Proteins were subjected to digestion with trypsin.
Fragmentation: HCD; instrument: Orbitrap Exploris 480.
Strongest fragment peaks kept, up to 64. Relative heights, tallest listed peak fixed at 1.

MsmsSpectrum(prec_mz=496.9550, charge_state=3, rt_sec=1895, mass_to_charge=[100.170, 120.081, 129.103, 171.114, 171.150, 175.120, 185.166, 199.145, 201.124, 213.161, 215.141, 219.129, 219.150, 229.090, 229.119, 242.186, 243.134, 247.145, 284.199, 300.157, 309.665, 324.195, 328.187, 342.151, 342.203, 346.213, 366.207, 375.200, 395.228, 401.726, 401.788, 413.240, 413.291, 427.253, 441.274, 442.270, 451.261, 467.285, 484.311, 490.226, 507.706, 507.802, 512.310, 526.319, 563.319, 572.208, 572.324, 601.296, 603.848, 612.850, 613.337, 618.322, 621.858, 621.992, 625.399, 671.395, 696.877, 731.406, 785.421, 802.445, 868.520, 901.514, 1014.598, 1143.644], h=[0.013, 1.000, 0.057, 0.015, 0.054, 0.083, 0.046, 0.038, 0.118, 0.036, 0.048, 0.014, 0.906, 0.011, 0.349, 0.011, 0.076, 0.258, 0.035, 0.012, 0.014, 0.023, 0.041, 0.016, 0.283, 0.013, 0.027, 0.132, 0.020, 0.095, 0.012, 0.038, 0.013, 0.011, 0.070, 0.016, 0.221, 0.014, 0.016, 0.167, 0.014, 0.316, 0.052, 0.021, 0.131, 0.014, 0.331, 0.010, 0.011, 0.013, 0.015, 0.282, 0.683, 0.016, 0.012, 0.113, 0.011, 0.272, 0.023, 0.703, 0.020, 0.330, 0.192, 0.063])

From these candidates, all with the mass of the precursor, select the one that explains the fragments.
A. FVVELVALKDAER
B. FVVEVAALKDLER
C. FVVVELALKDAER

It is A, FVVELVALKDAER. Matched ions (b and y): 19 for A, 9 for B and 15 for C.

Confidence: firm, 99%
Fragment assignments: 175.120 = y1, 375.200 = y3, 490.226 = y4, 618.322 = y5, 309.665 = y5++, 731.406 = y6, 366.207 = y6++, 802.445 = y7, 401.726 = y7++, 901.514 = y8, 451.261 = y8++, 1014.598 = y9, 507.802 = y9++, 1143.644 = y10, 572.324 = y10++, 621.858 = y11++, 671.395 = y12++, 247.145 = b2, 346.213 = b3, 601.296 = y5-NH3, 785.421 = y7-NH3, 563.319 = y10-H2O++, 612.850 = y11-H2O++, 219.150 = a2, 171.114 = VA internal, 171.150 = VV-CO internal, 185.166 = LV-CO internal, 199.145 = VV internal, 201.124 = VE-CO internal, 213.161 = LV internal, 215.141 = EL-CO internal, 229.119 = VE internal, 242.186 = LK internal, 243.134 = EL internal, 284.199 = LVA internal, 324.195 = VEL-H2O internal, 328.187 = VVE internal, 342.203 = VEL internal, 413.240 = ELVA internal, 441.274 = VVEL internal, 120.081 = imm F